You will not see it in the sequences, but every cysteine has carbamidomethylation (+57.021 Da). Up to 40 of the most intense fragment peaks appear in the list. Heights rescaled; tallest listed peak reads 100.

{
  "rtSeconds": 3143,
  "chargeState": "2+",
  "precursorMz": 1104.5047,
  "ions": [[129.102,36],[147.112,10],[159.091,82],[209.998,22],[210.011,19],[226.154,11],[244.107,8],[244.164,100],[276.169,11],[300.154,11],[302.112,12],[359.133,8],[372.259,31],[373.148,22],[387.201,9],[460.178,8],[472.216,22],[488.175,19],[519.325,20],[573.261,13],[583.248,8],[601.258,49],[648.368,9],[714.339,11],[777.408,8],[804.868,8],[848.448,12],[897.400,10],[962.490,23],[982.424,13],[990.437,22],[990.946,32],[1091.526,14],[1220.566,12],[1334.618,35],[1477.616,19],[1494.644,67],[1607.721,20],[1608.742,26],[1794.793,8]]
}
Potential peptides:
#1 LDWGEICNEENAEEFKPK (prob. 99%)
Modified residues: only the fixed ones | Formula: C96H142N24O34S | Theoretical neutral mass: 2206.9841 Da | Precursor mass error: +4.9 ppm | Bond coverage: 16 of 17 | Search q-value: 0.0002 | Precursor neutral mass: 2206.995 Da | Termini: one end was not made by the enzyme
Annotated peaks:
244.164,y2
159.091,Imm-W
1494.644,y12
601.258,b5
129.102,y1-H2O
1334.618,y11
990.946,y16^2 13C
372.259,y3
962.490,y8
472.216,b4
373.148,internal WGE
990.437,y16^2
519.325,y4
1607.721,y13
488.175,internal DWGE
1477.616,y12-NH3
1091.526,y9
573.261,a5
302.112,internal DW
848.448,y7
1220.566,y10
226.154,y2-H2O
300.154,internal GEI
714.339,b6
276.169,internal FK
147.112,y1
897.400,y15^2
648.368,y5
387.201,a3
244.107,internal WG
359.133,internal DWG
583.248,b5-H2O
777.408,y6

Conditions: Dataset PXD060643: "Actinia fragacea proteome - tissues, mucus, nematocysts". Sampled organism(s): Actinia fragacea. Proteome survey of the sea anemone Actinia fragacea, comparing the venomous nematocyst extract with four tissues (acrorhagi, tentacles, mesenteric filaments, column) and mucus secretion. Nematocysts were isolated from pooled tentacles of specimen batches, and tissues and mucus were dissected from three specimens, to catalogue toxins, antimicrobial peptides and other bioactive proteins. Sample conditions: extract: SDT buffer protein extract, trypsin digest. Protease used: trypsin. Acquisition instrument: Q Exactive HF.